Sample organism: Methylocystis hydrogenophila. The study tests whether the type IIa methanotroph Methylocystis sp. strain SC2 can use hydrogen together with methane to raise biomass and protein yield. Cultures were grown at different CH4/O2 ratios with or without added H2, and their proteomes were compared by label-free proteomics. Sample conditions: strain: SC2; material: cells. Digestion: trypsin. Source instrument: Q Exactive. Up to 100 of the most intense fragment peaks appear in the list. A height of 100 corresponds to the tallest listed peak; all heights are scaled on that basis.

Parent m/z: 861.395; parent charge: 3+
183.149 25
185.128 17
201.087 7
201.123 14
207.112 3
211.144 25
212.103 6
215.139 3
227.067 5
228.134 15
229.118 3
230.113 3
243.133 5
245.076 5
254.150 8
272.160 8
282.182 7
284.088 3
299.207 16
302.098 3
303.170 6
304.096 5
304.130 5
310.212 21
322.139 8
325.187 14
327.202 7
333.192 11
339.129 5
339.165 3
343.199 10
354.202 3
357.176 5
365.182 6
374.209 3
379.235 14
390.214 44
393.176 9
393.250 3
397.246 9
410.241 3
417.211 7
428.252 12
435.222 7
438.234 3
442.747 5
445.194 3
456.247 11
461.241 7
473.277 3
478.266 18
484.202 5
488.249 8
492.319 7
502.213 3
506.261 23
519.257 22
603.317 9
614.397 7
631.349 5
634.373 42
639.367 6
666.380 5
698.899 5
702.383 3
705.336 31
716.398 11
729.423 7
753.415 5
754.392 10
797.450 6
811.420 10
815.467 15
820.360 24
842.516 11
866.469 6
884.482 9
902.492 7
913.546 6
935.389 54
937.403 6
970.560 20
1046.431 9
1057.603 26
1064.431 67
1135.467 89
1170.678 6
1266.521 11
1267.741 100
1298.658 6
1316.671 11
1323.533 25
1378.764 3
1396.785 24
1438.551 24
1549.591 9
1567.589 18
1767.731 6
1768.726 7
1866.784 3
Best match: LASAYPIVSIEDGMAEDDWEGWK (prob. 0.99)
Formula: C116H168N26O39S | Monoisotopic mass: 2581.1683 Da | Share of listed intensity explained: 63% | Bonds covered: 20 of 22 | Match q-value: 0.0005 | Protein: Enolase (eno, A0A3G8M187) | Observed mass: 2581.163 Da
Peak annotations:
  183.149 internal PI-CO
  185.128 b2
  201.087 internal AE
  201.123 internal SI
  211.144 internal PI
  212.103 internal ASA-H2O
  215.139 internal IE-CO
  227.067 internal ED-H2O
  230.113 internal ASA
  243.133 internal IE
  245.076 internal ED
  254.150 b3-H2O
  272.160 b3
  284.088 internal EDG-H2O
  302.098 internal EDG
  304.096 internal DGM
  304.130 internal SAY-H2O
  310.212 internal PIV
  322.139 internal SAY
  325.187 b4-H2O
  333.192 y2
  343.199 b4
  374.209 internal YPI
  390.214 y3
  393.176 internal ASAY
  397.246 internal PIVS
  445.194 internal SIED
  473.277 internal YPIV
  478.266 a5
  488.249 b5-H2O
  506.261 b5
  519.257 y4
  603.317 b6
  639.367 internal PIVSIE
  705.336 y5
  716.398 b7
  797.450 b8-H2O
  815.467 b8
  820.360 y6
  884.482 b9-H2O
  902.492 b9
  935.389 y7
  1046.431 y8-H2O
  1064.431 y8
  1135.467 y9
  1266.521 y10
  1298.658 b13-H2O
  1316.671 b13
  1323.533 y11
  1438.551 y12
  1549.591 y13-H2O
  1567.589 y13
  1767.731 y15
  1768.726 y15 iso1
  1866.784 y16